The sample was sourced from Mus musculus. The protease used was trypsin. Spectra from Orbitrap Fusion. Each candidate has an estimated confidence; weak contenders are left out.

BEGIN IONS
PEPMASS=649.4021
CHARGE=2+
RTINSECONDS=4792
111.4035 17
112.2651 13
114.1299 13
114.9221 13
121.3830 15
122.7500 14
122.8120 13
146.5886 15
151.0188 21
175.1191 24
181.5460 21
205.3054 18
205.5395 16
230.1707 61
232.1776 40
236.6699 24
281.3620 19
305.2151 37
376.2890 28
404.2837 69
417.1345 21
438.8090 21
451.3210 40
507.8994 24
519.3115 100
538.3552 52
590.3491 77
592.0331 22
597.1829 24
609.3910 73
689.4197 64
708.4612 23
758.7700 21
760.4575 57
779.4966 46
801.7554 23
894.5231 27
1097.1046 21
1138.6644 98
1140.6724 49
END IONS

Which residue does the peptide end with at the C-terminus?
Lysine, symbol K.

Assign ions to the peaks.
y1 451.3210; y2 538.3552; y3 609.3910; y4 708.4612; y5 779.4966; y6 894.5231; b1 404.2837; b2 519.3115; b3 590.3491; b4 689.4197; b5 760.4575; a1 376.2890; intact tag 305.2151

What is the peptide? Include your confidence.
(tmtpro)-VDAVASK(tmtpro)
Estimated probability: 99%

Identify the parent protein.
Charged multivesicular body protein 1a (Chmp1a, Q921W0), residues 69 to 75.

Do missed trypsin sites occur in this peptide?
Zero.

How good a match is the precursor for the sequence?
The calculated m/z comes out at 649.4022, for an error of -0.2 ppm.